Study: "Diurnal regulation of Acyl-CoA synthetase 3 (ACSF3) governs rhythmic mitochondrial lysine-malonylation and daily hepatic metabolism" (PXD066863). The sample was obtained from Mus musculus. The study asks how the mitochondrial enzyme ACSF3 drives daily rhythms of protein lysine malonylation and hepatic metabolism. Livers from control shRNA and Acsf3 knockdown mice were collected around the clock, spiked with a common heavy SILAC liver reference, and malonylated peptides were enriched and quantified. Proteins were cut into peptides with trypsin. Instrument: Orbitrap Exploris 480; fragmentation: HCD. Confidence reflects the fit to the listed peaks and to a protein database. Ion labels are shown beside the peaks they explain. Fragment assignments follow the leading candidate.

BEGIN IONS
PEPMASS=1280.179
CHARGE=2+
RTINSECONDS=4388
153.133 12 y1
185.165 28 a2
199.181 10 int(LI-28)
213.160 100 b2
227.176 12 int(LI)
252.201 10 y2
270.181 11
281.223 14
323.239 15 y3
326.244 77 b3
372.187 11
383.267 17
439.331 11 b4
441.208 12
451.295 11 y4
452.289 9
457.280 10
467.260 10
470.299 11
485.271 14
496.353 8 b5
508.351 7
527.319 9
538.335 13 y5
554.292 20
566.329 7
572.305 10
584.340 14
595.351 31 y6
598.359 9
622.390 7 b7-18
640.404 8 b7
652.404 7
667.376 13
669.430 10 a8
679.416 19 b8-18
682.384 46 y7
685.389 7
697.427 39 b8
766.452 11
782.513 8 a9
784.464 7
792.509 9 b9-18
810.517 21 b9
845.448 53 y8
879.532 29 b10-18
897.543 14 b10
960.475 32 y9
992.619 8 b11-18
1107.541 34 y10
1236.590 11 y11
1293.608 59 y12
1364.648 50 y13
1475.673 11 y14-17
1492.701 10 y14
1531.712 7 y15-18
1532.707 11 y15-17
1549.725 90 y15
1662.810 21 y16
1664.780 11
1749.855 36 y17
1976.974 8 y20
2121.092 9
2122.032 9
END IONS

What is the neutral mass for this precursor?
The neutral mass is 2558.343 Da, from (m/z − 1.00728) × 2.

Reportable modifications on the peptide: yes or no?
The answer is yes: a heavy SILAC label on K26.

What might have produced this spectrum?
VLILGSGGLSIGQAGEFDYSGSQAVK(+6.02)
Confidence: near certain
Lower-ranked matches: none

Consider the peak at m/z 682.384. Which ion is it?
m/z 682.384, ion y7, the last 7 residues (SGSQAVK), charge 1+.

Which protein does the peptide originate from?
Carbamoyl-phosphate synthase [ammonia], mitochondrial (Cps1, Q8C196), residues 425 to 450.

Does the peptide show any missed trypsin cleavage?
None were missed.